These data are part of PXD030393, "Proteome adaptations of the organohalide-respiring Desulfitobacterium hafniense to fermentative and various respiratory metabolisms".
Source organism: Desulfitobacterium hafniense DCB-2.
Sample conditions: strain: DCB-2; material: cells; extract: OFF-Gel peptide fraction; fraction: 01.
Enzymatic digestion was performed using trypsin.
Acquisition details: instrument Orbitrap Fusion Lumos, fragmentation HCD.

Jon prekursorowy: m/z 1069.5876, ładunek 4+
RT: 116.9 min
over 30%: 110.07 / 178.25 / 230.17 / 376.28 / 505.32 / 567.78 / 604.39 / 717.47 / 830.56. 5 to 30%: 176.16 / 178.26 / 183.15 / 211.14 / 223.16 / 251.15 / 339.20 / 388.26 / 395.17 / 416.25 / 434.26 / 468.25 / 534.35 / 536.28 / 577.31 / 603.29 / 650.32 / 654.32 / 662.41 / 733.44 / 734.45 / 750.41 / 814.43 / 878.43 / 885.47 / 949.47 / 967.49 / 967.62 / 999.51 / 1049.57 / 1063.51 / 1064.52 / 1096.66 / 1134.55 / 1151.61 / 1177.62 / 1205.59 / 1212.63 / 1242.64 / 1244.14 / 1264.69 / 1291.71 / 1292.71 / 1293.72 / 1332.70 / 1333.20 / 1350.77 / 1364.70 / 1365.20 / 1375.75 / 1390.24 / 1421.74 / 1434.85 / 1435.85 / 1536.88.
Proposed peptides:
1. (+229.16)-WM(+15.99)SLDANAATGTIIALPDREDIQLPIQEHLIVEK(+229.16): almost certain
Mods: a TMT 6/10/11-plex tag on the N-terminus, oxidation on M2 and a TMT 6/10/11-plex tag on K34 | Molecular formula: C185[13C]8H314N46[15N]2O58S | Error: +4.4 ppm | From protein: Small ribosomal subunit protein uS4 (rpsD, B8G1Z3) | Location: 172-205 | Precursor neutral mass: 4274.321 Da | Order not fixed by the main ion series: M2-S3, L4-D5, T10-D21, I22-Q23, P25-Q27
Ions assigned: 376.28 = y1+; 505.32 = y2+; 604.39 = y3+; 717.47 = y4+; 830.56 = y5+; 967.62 = y6+; 1096.66 = y7+; 1434.85 = y10+; 416.25 = b1+; 650.32 = b3+; 878.43 = b5+; 949.47 = b6+; 1063.51 = b7+; 1134.55 = b8+; 1205.59 = b9+; 1244.14 = b21++; 1364.70 = b23++; 814.43 = b5-CH4SO+; 885.47 = b6-CH4SO+; 999.51 = b7-CH4SO+; 1242.64 = b10-CH4SO+; 388.26 = a1+; 183.15 = internal-LP-CO; 211.14 = internal-LP; 223.16 = internal-HL-CO; 251.15 = internal-HL; 339.20 = internal-QLP; 395.17 = internal-QEH; 468.25 = internal-PIQE; 110.07 = imm. H; 230.17 = whole tag; 1064.52 = b7+ isotope; 1365.20 = b23++ isotope; 1435.85 = y10+ isotope